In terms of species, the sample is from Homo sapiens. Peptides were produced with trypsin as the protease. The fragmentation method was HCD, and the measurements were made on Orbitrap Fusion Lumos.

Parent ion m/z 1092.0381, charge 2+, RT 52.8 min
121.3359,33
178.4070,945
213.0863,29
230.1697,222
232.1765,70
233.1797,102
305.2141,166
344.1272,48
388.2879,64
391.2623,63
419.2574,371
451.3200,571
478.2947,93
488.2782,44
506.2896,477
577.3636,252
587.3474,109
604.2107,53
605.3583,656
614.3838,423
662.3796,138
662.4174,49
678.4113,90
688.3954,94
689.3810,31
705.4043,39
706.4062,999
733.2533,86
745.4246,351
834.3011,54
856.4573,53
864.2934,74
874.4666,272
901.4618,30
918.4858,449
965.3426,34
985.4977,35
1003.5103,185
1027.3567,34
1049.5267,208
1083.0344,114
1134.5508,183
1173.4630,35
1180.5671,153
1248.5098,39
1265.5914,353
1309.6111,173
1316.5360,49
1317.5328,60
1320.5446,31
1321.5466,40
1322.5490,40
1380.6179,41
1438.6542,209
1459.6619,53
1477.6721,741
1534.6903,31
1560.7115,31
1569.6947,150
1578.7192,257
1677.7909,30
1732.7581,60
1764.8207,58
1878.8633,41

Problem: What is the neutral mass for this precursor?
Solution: 2182.062 Da, from (m/z − 1.00728) × 2.

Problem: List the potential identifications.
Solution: [TMTpro]-NSVTPDMMEEMYK[TMTpro] (almost certain)

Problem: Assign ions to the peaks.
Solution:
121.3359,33 ?
178.4070,945 ?
213.0863,29 internal-PD
230.1697,222 ?
232.1765,70 ?
233.1797,102 ?
305.2141,166 whole tag
344.1272,48 internal-PDM
388.2879,64 ?
391.2623,63 a(1)
419.2574,371 b(1)
451.3200,571 y(1)
478.2947,93 a(2)
488.2782,44 b(2)-18
506.2896,477 b(2)
577.3636,252 a(3)
587.3474,109 b(3)-18
604.2107,53 internal-PDMME
605.3583,656 b(3)
614.3838,423 y(2)
662.3796,138 ?
662.4174,49 ?
678.4113,90 a(4)
688.3954,94 b(4)-18
689.3810,31 b(4)-17
705.4043,39 ?
706.4062,999 b(4)
733.2533,86 internal-PDMMEE
745.4246,351 y(3)
834.3011,54 ?
856.4573,53 y(4)-18
864.2934,74 ?
874.4666,272 y(4)
901.4618,30 b(6)-17
918.4858,449 b(6)
965.3426,34 ?
985.4977,35 y(5)-18
1003.5103,185 y(5)
1027.3567,34 ?
1049.5267,208 b(7)
1083.0344,114 prec-18^2
1134.5508,183 y(6)
1173.4630,35 ?
1180.5671,153 b(8)
1248.5098,39 ?
1265.5914,353 y(7)
1309.6111,173 b(9)
1316.5360,49 ?
1317.5328,60 ?
1320.5446,31 ?
1321.5466,40 ?
1322.5490,40 ?
1380.6179,41 y(8)
1438.6542,209 b(10)
1459.6619,53 y(9)-18
1477.6721,741 y(9)
1534.6903,31 ?
1560.7115,31 y(10)-18
1569.6947,150 b(11)
1578.7192,257 y(10)
1677.7909,30 y(11)
1732.7581,60 b(12)
1764.8207,58 y(12)
1878.8633,41 ?

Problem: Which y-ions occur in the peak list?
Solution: y1, y2, y3, y4, y5, y6, y7, y8, y9, y10, y11 and y12.

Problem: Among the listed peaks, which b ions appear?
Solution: b1, b2, b3, b4, b6, b7, b8, b9, b10, b11 and b12.

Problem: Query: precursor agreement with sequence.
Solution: Expected m/z 1092.0375; deviation +0.5 ppm.